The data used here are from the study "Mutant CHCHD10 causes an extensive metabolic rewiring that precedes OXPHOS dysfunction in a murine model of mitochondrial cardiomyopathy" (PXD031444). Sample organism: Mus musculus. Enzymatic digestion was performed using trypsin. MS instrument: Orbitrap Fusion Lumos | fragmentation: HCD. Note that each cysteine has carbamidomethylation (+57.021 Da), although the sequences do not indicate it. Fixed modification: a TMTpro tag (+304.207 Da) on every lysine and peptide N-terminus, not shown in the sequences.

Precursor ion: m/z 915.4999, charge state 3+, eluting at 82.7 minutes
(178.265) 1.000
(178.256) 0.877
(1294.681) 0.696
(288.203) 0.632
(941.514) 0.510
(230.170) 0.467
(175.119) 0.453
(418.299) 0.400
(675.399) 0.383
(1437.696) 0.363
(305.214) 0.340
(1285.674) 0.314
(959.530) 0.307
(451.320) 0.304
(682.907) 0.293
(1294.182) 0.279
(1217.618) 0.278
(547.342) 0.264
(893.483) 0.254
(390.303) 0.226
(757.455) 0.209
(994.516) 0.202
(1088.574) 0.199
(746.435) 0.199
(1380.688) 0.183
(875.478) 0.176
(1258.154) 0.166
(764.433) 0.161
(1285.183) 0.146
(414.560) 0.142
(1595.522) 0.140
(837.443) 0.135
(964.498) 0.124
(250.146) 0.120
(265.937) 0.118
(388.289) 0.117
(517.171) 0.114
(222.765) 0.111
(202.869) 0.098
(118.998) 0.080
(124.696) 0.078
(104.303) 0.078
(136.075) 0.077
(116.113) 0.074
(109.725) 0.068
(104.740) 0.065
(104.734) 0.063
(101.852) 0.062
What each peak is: {"y1 +R": 175.119, "y2 +I": 288.203, "y6": 757.455, "y7 +W(+15.99)": 959.530, "y8 +E": 1088.574, "y9 +E": 1217.618, "y10 +Y": 1380.688, "y11 +G": 1437.696, "b1 +L": 418.299, "b2 +E": 547.342, "b3 +Q": 675.399, "b4 +A": 746.435, "b5 +E": 875.478, "b7^2+ +KG": 682.907, "b8^2+ +Y": 764.433, "b10^2+ +EE": 893.483, "b11^2+ +W(+15.99)": 994.516, "b16^2+": 1285.674, "y7-18": 941.514, "a1": 390.303, "Imm-Y": 136.075, "cleaved tag": 305.214}
Best candidate: LEQAEKGYEEW(+15.99)LLNEIR - strong, 90%
Modified residues: oxidation on W11
Formula: C111[13C]14H196N26[15N]4O38
Theoretical neutral mass: 2743.4678 Da
Mass error: +3.7 ppm
Bonds covered: 13 of 16
Observed mass: 2743.478 Da
Order not fixed by the main ion series: L12-E15